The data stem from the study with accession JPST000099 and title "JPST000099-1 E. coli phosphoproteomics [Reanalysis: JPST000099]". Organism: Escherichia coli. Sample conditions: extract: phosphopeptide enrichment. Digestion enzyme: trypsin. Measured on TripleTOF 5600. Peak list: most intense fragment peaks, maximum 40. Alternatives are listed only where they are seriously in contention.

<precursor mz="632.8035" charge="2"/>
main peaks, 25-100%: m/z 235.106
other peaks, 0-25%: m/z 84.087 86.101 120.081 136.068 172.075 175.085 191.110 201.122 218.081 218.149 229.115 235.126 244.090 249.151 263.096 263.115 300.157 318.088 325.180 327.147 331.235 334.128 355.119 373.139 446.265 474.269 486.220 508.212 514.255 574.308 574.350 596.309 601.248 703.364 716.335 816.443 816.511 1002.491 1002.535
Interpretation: DFADIEGADIAK
Conf.: near certain
Competing matches: none
Modified residues: none
Mass error: -4.6 ppm
Intensity explained: 41%
Cleavages seen: 6 of 11
Protein's organism: Escherichia coli
Fragment annotation:
  120.081 immonium F
  201.122 y2-17
  218.149 y2
  235.106 a2
  300.157 int(ADI)
  331.235 y3
  446.265 y4
  703.364 y7
  816.443 y8
  1002.491 y10